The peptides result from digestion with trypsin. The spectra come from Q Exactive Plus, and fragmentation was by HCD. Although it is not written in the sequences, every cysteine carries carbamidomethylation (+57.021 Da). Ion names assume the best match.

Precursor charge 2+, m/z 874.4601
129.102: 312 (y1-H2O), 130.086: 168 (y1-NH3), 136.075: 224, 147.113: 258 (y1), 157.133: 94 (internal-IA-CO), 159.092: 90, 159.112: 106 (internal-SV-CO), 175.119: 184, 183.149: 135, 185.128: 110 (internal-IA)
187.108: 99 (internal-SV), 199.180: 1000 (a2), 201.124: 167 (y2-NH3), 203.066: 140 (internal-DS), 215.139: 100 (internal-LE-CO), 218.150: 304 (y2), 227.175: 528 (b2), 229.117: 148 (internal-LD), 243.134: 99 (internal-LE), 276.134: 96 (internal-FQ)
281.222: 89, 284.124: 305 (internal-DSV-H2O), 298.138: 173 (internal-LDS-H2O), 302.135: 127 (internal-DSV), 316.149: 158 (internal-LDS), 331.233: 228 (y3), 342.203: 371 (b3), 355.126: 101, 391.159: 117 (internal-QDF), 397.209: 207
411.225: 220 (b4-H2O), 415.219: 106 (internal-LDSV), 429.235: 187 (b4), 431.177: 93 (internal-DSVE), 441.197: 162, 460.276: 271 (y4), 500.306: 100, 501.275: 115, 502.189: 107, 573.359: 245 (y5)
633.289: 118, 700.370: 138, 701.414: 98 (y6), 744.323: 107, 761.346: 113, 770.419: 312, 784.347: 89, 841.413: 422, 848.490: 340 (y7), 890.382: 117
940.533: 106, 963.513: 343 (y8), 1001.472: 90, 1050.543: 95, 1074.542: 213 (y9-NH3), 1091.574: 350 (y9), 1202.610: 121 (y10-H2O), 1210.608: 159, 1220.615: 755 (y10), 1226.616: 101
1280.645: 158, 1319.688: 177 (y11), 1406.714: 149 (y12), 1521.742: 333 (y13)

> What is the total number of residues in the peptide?
Peptide length = 15 residues.

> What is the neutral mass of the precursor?
Using (m/z − 1.00728) × 2, the mass is 1746.906 Da.

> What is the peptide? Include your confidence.
1. LLDSVEQDFQLEIAK (confidence 99%)

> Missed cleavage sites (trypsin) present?
No site was missed.

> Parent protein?
Twinfilin-2 (Twf2, Q9Z0P5), residues 279 to 293.

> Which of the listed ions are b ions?
b2, b3 and b4.

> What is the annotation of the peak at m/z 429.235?
The peak at m/z 429.235 is assigned to b4, which represents the first 4 residues (LLDS), charge 1+.